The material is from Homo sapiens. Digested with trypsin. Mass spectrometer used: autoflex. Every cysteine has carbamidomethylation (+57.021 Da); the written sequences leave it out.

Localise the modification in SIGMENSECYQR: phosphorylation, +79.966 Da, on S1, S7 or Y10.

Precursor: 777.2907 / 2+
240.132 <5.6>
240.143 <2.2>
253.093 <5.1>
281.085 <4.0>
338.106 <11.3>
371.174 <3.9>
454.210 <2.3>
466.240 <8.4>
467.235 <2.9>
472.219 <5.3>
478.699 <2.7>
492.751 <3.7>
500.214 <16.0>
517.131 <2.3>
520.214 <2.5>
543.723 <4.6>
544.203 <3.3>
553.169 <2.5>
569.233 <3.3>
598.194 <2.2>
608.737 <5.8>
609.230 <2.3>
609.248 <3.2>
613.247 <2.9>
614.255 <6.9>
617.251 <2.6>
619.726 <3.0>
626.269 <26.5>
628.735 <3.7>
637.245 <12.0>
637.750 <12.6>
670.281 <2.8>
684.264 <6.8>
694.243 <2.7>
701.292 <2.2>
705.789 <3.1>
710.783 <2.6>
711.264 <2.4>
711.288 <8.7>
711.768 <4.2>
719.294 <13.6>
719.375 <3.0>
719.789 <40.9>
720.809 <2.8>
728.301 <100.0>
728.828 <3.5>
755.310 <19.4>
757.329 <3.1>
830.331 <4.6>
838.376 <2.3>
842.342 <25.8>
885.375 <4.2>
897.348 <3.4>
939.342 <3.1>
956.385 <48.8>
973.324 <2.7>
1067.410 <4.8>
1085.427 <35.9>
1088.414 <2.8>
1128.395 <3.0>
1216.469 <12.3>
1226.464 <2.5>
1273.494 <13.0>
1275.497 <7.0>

y6 at 842.342, y7 at 956.385 and y8 at 1085.427 will fit S1 but will not fit S7. Ion evidence (y4 at 626.269, y7 at 956.385 and y8 at 1085.427) fits S1, not Y10. The site is S1, that is, S(ph)IGMENSECYQR.

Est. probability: 0.99
Annotation:
240.132  b3-H3PO4
253.093  a2
281.085  b2
338.106  b3
371.174  b4-H3PO4
466.240  y3
478.699  y7^2
500.214  b5-H3PO4
598.194  b5
608.737  y9^2
609.248  y4-NH3
614.255  b6-H3PO4
626.269  y4
628.735  y10-NH3^2
637.245  y10^2
637.750  y10^2 iso1
701.292  b7-H3PO4
728.301  prec-H3PO4^2
755.310  y5
830.331  b8-H3PO4
842.342  y6
956.385  y7
1067.410  y8-H2O
1085.427  y8
1216.469  y9
1273.494  y10